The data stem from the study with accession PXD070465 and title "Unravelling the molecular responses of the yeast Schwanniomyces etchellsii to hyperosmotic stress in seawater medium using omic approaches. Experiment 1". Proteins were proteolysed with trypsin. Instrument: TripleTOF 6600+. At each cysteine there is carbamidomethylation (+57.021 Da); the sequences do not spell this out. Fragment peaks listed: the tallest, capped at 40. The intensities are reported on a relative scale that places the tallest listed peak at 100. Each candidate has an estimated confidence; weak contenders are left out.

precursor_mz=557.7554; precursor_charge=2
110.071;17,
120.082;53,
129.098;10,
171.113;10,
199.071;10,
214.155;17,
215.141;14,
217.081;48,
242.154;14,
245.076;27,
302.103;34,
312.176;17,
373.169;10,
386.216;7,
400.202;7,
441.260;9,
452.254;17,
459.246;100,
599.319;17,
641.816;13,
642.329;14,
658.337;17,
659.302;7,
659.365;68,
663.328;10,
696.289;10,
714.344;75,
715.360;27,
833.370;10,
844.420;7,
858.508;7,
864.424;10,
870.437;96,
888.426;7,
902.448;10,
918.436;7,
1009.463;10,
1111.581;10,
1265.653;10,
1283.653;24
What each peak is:
452.254 y4
599.319 y5 +F
714.344 y6 +D
870.437 y8 +GV
245.076 b2 +DE
302.103 b3 +G
217.081 a2
120.082 immonium F
Best hit: DEGVDFFASK
Chance of being right: 0.99
Alternative assignments: nothing close
Modified residues: none
Calculated mass: 1113.4979 Da
Precursor error: -1.4 ppm
Bond coverage: 5 of 9
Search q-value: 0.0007
Observed mass: 1113.496 Da